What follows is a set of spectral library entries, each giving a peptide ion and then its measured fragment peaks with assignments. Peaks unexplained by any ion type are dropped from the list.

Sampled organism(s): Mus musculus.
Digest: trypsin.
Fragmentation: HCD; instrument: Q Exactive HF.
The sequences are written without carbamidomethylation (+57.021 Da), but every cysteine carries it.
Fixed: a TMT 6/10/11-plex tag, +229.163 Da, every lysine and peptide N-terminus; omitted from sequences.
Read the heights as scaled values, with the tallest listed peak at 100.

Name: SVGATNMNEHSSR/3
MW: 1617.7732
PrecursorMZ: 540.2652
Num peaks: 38
158.093 24 y1-NH3+
175.119 83 y1+
198.088 6 int TN-H2O
212.103 4 int GAT-H2O
216.098 14 int TN
225.098 12 int HS
230.114 3 int GAT
230.170 100 intact tag
234.619 4 y4-H2O++
243.625 8 y4++
246.091 4 int NM
249.098 13 int EH-H2O
262.151 18 y2+
267.109 9 int EH
289.207 15 a1+
317.202 39 b1+
332.156 4 y3-NH3+
349.183 48 y3+
381.152 6 int NEH
388.275 13 a2+
416.271 28 b2+
468.232 3 y4-H2O+
469.216 9 y4-NH3+
473.292 88 b3+
486.242 44 y4+
516.335 31 a4+
544.330 68 b4+
597.274 10 y5-H2O+
615.285 15 y5+
617.382 9 a5+
627.367 17 b5-H2O+
645.377 32 b5+
712.301 8 y6-NH3+
729.329 23 y6+
731.424 9 a6+
741.410 10 b6-H2O+
759.420 30 b6+
860.367 10 y7+
Confidence: 99%

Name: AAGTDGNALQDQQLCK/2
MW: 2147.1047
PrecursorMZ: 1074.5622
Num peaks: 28
230.170 100 intact tag
242.150 4 int LQ
244.093 2 int QD
273.212 21 a1+
301.207 34 b1+
344.249 3 a2+
372.151 5 int QDQ
372.244 21 b2+
376.275 27 y1+
429.266 10 b3+
502.317 4 a4+
530.315 5 b4+
536.307 36 y2+
645.341 38 b5+
649.391 22 y3+
760.422 3 y4-NH3+
777.448 5 y4+
788.410 4 a7+
816.406 22 b7+
859.447 8 a8+
887.443 22 b8+
888.484 9 y5-NH3+
905.506 11 y5+
1000.520 3 b9+
1020.535 4 y6+
1148.594 4 y7+
1243.609 8 b11+
1503.782 4 y11+
Confidence: 99%

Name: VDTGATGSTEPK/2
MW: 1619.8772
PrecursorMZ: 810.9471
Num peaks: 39
230.114 2 int TGA
230.171 98 intact tag
256.093 2 int DTG-H2O
274.103 1 int DTG
301.244 25 a1+
329.238 19 b1+
376.275 13 y1+
444.266 52 b2+
473.329 100 y2+
517.319 5 a3+
545.314 11 b3+
584.361 7 y3-H2O+
602.335 16 b4+
602.371 7 y3+
645.378 10 a5+
673.372 15 b5+
703.420 5 y4+
746.426 4 a6+
756.408 3 b6-H2O+
774.420 9 b6+
790.453 4 y5+
801.940 2 prec-H2O++
813.430 2 b7-H2O+
829.463 2 y6-H2O+
831.442 6 b7+
847.474 7 y6+
890.478 4 a8+
900.461 4 b8-H2O+
918.473 8 b8+
948.521 5 y7+
991.527 4 a9+
1001.512 5 b9-H2O+
1019.516 5 b9+
1076.588 4 y9+
1120.569 6 a10+
1130.555 5 b10-H2O+
1148.564 15 b10+
1177.626 4 y10+
1292.655 5 y11+
Confidence: 99%

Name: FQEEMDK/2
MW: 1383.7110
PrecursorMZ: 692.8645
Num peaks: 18
120.081 3 F immonium
230.170 100 intact tag
349.243 11 a1+
376.275 35 y1+
377.238 17 b1+
477.303 4 a2+
491.302 4 y2+
505.297 13 b2+
606.346 8 a3+
622.345 9 y3+
634.340 11 b3+
735.388 5 a4+
751.385 5 y4+
763.383 16 b4+
880.429 2 y5+
894.423 1 b5+
1008.485 2 y6+
1009.451 8 b6+
Confidence: 99%

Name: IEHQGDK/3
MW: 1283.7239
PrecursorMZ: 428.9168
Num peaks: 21
230.171 71 intact tag
249.098 6 int EH-H2O
266.125 1 int HQ
267.109 5 int EH
301.115 2 int QGD
305.182 3 b3++
315.259 25 a1+
329.690 3 y4-H2O++
343.254 35 b1+
369.211 1 b4++
376.275 44 y1+
444.302 24 a2+
472.297 100 b2+
491.302 10 y2+
548.325 33 y3+
581.361 16 a3+
609.356 15 b3+
658.374 1 y4-H2O+
659.357 10 y4-NH3+
676.383 7 y4+
909.462 1 b6+
Confidence: 99%